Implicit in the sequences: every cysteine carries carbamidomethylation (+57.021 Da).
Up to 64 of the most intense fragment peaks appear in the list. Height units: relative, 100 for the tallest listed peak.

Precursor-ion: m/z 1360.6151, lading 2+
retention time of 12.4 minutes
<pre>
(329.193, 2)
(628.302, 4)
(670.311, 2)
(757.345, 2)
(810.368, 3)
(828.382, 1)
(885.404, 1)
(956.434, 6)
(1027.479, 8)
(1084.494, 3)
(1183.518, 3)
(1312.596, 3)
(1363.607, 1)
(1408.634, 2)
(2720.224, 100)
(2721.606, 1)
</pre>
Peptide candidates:
1. AAEAAQQSAGAAGPMPGAPAEEEPSDGPR (prob. 0.90)
Monoisotopic mass: 2719.2144 Da | Error: +0.5 ppm | Share of listed intensity explained: 98% | Protein match: Chaperone protein DnaK (dnaK, B2UKV6) | Protein positions: 598-626 | Species: Akkermansia muciniphila
Fragment assignments: 329.193 y3; 628.302 y6; 670.311 b7; 757.345 b8; 810.368 b9-H2O; 828.382 b9; 885.404 b10; 956.434 b11; 1027.479 b12; 1084.494 b13; 1183.518 y11; 1312.596 b15; 1408.634 y14; 2720.224 prec

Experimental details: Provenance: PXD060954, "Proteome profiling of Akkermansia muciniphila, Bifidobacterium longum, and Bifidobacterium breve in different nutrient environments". Source species: Akkermansia muciniphila ATCC BAA-835. Sample conditions: strain: ATCC BAA-835; treatment: monoculture; medium: BHI base medium; material: cell pellet; time: 24 h. enzyme=trypsin. What were the spectra measured on? timsTOF Pro.